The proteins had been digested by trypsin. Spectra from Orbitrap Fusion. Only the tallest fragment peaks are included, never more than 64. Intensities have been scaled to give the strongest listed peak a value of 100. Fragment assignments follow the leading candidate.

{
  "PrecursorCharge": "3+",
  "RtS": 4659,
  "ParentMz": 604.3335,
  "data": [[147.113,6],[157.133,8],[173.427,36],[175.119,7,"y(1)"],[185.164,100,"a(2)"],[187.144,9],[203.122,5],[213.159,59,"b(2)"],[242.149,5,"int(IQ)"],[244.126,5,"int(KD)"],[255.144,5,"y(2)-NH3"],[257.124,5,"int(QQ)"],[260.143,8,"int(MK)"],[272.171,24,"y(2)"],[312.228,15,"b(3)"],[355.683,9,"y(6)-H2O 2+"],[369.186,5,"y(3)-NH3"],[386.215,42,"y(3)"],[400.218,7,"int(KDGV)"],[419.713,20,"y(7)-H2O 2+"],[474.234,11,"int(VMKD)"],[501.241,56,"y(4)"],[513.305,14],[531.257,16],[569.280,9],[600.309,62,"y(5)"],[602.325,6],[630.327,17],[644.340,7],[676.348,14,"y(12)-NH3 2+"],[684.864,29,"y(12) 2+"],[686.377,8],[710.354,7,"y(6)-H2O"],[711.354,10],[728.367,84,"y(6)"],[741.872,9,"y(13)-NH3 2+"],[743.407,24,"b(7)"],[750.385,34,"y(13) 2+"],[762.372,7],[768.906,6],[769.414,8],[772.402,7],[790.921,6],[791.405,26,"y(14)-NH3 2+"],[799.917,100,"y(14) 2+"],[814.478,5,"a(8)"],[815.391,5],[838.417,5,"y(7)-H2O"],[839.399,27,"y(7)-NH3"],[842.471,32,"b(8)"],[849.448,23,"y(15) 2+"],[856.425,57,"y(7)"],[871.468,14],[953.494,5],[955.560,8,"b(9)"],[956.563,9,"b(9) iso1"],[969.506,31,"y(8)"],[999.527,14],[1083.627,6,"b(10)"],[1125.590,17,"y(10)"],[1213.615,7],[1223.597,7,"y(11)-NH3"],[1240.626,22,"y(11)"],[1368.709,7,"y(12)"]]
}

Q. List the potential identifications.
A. IVVMKDGVIQQVDNPR - secure

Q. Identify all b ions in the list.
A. b2, b3, b7, b8, b9 and b10.

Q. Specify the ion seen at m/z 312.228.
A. m/z 312.228, ion b(3), the first 3 residues (IVV), charge 1+.

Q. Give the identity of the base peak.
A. Peak at m/z 185.164, assigned a(2): the first 2 residues (IV), charge 1+, minus CO.